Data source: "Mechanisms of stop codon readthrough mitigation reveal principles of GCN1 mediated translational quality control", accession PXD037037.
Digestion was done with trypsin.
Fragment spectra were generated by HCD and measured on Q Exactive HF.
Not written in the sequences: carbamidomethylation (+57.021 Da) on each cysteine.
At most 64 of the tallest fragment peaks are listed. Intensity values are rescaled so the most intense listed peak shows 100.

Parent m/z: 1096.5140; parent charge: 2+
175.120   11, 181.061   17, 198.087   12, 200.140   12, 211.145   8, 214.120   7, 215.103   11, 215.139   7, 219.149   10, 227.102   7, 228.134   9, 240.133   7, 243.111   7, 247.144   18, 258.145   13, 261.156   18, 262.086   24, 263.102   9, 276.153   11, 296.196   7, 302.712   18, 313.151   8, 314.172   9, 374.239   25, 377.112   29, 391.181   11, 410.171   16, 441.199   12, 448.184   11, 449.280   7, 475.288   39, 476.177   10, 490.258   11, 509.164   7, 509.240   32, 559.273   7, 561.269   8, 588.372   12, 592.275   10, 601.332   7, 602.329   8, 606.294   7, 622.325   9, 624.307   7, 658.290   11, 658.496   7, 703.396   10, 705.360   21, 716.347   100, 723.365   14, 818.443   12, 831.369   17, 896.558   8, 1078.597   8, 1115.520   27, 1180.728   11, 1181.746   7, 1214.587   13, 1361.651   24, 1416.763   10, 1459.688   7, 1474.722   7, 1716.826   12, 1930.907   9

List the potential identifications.
NM(ox)DVGANIFVGNLDPEVDEK
Posterior probability: 0.99

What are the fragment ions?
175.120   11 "unknown", 181.061   17 "unknown", 198.087   12 "b2-CH4SO", 200.140   12 "unknown", 211.145   8 "unknown", 214.120   7 "unknown", 215.103   11 "unknown", 215.139   7 "unknown", 219.149   10 "unknown", 227.102   7 "unknown", 228.134   9 "internal-VGA", 240.133   7 "unknown", 243.111   7 "unknown", 247.144   18 "unknown", 258.145   13 "y2-H2O", 261.156   18 "unknown", 262.086   24 "b2", 263.102   9 "unknown", 276.153   11 "y2", 296.196   7 "unknown", 302.712   18 "unknown", 313.151   8 "unknown", 314.172   9 "unknown", 374.239   25 "unknown", 377.112   29 "b3", 391.181   11 "y3", 410.171   16 "unknown", 441.199   12 "internal-DPEV", 448.184   11 "a4", 449.280   7 "unknown", 475.288   39 "unknown", 476.177   10 "b4", 490.258   11 "y4", 509.164   7 "unknown", 509.240   32 "unknown", 559.273   7 "unknown", 561.269   8 "unknown", 588.372   12 "unknown", 592.275   10 "unknown", 601.332   7 "unknown", 602.329   8 "unknown", 606.294   7 "unknown", 622.325   9 "unknown", 624.307   7 "unknown", 658.290   11 "unknown", 658.496   7 "unknown", 703.396   10 "unknown", 705.360   21 "unknown", 716.347   100 "y6", 723.365   14 "unknown", 818.443   12 "unknown", 831.369   17 "b8", 896.558   8 "unknown", 1078.597   8 "unknown", 1115.520   27 "y10", 1180.728   11 "unknown", 1181.746   7 "unknown", 1214.587   13 "y11", 1361.651   24 "b13", 1416.763   10 "unknown", 1459.688   7 "unknown", 1474.722   7 "y13", 1716.826   12 "y16", 1930.907   9 "y18"